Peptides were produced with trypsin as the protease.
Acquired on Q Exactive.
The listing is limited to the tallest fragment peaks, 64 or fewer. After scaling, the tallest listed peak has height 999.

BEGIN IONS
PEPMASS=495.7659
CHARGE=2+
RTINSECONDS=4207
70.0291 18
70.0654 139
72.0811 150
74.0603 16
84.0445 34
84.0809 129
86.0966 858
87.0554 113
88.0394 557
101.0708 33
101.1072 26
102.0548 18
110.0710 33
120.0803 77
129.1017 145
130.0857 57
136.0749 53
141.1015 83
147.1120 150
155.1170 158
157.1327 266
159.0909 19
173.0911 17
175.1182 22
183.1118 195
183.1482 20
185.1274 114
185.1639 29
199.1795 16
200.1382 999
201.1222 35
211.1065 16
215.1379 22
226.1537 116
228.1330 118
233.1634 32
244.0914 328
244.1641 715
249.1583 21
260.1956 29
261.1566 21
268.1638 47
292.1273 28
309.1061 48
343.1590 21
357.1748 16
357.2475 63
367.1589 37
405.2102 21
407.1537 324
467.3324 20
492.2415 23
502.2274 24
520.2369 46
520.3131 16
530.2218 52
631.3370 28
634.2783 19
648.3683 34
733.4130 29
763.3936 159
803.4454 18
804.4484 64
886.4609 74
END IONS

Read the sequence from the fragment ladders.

Precursor at m/z 495.7659 and 2+, hence neutral mass 989.517 Da.

For the y series, read from the C-terminus and start from water plus a proton (19.018):
y1 147.1120: +128.0942 = K
y2 244.1641: +97.0521 = P
y3 357.2475: +113.0834 = L/I
y4 520.3131: +163.0656 = Y
y5 648.3683: +128.0552 = Q
y6 763.3936: +115.0253 = D
Subtracting the last y ion from MH+: 227.13 = a gap that may be A + R, or L/I + N, or Q + V (this step gives no order)

b ladder, starting at 1.007 for a proton, read from the N-terminus:
b2 228.1330: +227.1257 = a gap that may be A + R, or L/I + N, or Q + V (this step gives no order)
b3 343.1590: +115.0260 = D
b5 634.2783: +291.1193 = a gap that may be Q + Y (this step gives no order)
From the last b ion to the whole peptide (MH+, less water): 338.24 = an unread stretch

That gives <gap 227.1257>DQYLPK; these steps do not settle the rest. Each L may be isoleucine.

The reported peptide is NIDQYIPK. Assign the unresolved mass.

NI accounts for the 227.1257 gap (calc. 227.127).
Whole peptide: calculated 989.518 Da, measured 989.517.

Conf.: 99%
Assignments:
ion	m/z
immonium P	70.0654
immonium Q-NH3	84.0445
immonium K-NH3	84.0809
immonium L/I	86.0966
a(1)	87.0554
immonium D	88.0394
immonium Q	101.0708
immonium K	101.1072
y(1)-H2O	129.1017
y(1)-NH3	130.0857
immonium Y	136.0749
y(1)	147.1120
a(2)	200.1382
b(2)-NH3	211.1065
y(2)-H2O	226.1537
b(2)	228.1330
internal-DQ	244.0914
y(2)	244.1641
internal-QY	292.1273
b(3)	343.1590
internal-IDQ	357.1748
y(3)	357.2475
internal-QYI	405.2102
internal-DQY	407.1537
internal-IDQY	520.2369
y(4)	520.3131
y(5)-NH3	631.3370
b(5)	634.2783
y(5)	648.3683
y(6)	763.3936